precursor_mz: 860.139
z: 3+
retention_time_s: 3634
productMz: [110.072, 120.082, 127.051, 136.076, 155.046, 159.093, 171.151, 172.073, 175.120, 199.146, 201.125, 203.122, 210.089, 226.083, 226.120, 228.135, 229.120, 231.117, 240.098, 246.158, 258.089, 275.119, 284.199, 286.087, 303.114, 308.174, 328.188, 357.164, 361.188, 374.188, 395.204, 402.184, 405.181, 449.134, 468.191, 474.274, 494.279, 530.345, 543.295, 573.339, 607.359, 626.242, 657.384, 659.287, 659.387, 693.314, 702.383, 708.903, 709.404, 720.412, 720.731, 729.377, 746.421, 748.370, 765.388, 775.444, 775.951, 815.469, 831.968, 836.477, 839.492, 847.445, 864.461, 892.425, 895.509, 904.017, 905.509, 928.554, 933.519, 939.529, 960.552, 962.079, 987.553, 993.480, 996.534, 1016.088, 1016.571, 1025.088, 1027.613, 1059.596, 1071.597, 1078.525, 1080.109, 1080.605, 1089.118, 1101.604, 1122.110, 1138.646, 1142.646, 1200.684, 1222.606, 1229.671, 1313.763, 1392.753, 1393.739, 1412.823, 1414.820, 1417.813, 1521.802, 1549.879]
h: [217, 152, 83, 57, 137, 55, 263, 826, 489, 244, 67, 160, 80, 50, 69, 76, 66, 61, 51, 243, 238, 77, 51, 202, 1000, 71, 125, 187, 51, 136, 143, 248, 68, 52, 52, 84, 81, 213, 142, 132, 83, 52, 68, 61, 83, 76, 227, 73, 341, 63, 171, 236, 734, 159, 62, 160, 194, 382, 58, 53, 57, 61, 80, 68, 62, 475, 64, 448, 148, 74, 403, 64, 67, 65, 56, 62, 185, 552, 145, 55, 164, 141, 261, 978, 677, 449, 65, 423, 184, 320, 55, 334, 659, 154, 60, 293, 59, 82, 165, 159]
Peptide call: GNMVQELSGLHVLVNQLSENLKR - secure, 99%
Mods: none | Molecular formula: C110H188N34O35S | Organism: Homo sapiens | Precursor neutral mass: 2577.395 Da
Ions assigned:
110.07: imm H
155.05: b2-NH3
172.07: b2
175.12: y1
201.13: internal-LS
203.12: internal-MV-CO
228.14: internal-VQ
231.12: internal-MV
275.12: a3
286.09: b3-NH3
303.11: b3
308.17: internal-GLH
374.19: a4
395.20: internal-SGLH
402.18: b4
494.28: y8^2
530.35: y4
657.38: y11^2
659.29: b6
659.39: y5
746.42: y6
775.44: y13^2
775.95: y13^2 iso1
895.51: y16-NH3^2
904.02: y16^2
960.55: y17^2
987.55: y8
1016.09: y18-H2O^2
1016.57: y18-NH3^2
1025.09: y18^2
1080.11: y19-H2O^2
1080.61: y19-NH3^2
1089.12: y19^2
1101.60: y9
1138.65: y20^2
1200.68: y10
1313.76: y11
1412.82: y12
1549.88: y13

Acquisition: The material is from Homo sapiens. Fragmentation by HCD.